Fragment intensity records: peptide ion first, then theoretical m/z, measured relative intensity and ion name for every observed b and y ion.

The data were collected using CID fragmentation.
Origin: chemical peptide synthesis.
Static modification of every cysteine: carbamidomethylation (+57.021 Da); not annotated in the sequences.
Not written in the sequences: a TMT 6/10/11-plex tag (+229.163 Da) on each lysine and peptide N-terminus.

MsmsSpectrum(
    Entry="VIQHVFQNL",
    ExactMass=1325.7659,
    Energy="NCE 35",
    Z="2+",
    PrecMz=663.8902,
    ms2={246.145: (20, "y2"), 329.239: (20, "b1"), 354.224: (110, "b4++"), 374.203: (30, "y3"), 403.758: (150, "b5++"), 442.323: (30, "b2"), 477.292: (120, "b6++"), 521.272: (80, "y4"), 541.321: (420, "b7++"), 570.381: (90, "b3"), 598.343: (999, "b8++"), 620.340: (20, "y5"), 707.440: (180, "b4"), 757.399: (40, "y6"), 806.509: (440, "b5"), 885.458: (10, "y7"), 953.577: (200, "b6"), 998.542: (10, "y8"), 1081.636: (30, "b7")}
)

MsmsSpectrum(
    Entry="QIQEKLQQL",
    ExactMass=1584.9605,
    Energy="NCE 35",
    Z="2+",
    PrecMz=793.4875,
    ms2={358.229: (240, "b1"), 471.313: (140, "b2"), 543.340: (250, "b5++"), 599.371: (380, "b3"), 663.911: (839, "b7++"), 727.940: (859, "b8++"), 728.414: (999, "b4"), 858.561: (210, "y5"), 987.604: (110, "y6"), 1085.672: (80, "b5"), 1115.662: (210, "y7"), 1198.756: (100, "b6"), 1228.746: (230, "y8"), 1326.815: (50, "b7")}
)

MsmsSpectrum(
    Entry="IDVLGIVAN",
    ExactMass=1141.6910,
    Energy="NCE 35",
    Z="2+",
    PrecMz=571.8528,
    ms2={204.098: (106, "y2"), 303.166: (361, "y3"), 458.281: (85, "b2"), 473.272: (85, "y5"), 557.350: (43, "b3"), 586.356: (21, "y6"), 670.434: (64, "b4"), 727.455: (43, "b5"), 840.539: (999, "b6"), 939.608: (361, "b7"), 1010.645: (149, "b8")}
)

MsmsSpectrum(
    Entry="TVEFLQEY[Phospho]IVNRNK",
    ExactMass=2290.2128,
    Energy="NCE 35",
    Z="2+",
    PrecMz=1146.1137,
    ms2={331.218: (50, "b1"), 376.276: (240, "y1"), 430.286: (200, "b2"), 490.319: (280, "y2"), 559.329: (829, "b3"), 646.420: (220, "y3"), 706.397: (699, "b4"), 736.877: (20, "y9++"), 760.463: (519, "y4"), 793.419: (50, "y10++"), 819.481: (689, "b5"), 859.531: (430, "y5"), 866.953: (210, "y11++"), 901.458: (130, "b12++"), 931.474: (170, "y12++"), 947.540: (569, "b6"), 958.479: (869, "b13++"), 972.615: (470, "y6"), 981.008: (210, "y13++"), 1076.583: (999, "b7"), 1215.645: (380, "y7"), 1319.612: (270, "b8"), 1344.687: (200, "y8"), 1432.696: (300, "b9"), 1472.746: (30, "y9"), 1531.765: (300, "b10"), 1585.830: (290, "y10"), 1645.808: (160, "b11"), 1732.898: (370, "y11"), 1801.909: (160, "b12"), 1861.941: (90, "y12"), 1915.952: (120, "b13"), 1961.010: (70, "y13")}
)

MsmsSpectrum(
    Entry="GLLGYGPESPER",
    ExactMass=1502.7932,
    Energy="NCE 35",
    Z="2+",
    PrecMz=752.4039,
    ms2={287.192: (240, "b1"), 304.162: (10, "y2"), 400.276: (500, "b2"), 401.214: (160, "y3"), 488.246: (999, "y4"), 513.360: (400, "b3"), 570.381: (420, "b4"), 617.289: (10, "y5"), 714.342: (180, "y6"), 733.445: (440, "b5"), 771.363: (390, "y7"), 790.466: (450, "b6"), 887.519: (20, "b7"), 934.427: (210, "y8"), 991.448: (729, "y9"), 1016.561: (989, "b8"), 1103.593: (410, "b9"), 1104.532: (589, "y10"), 1217.616: (90, "y11"), 1329.689: (280, "b11")}
)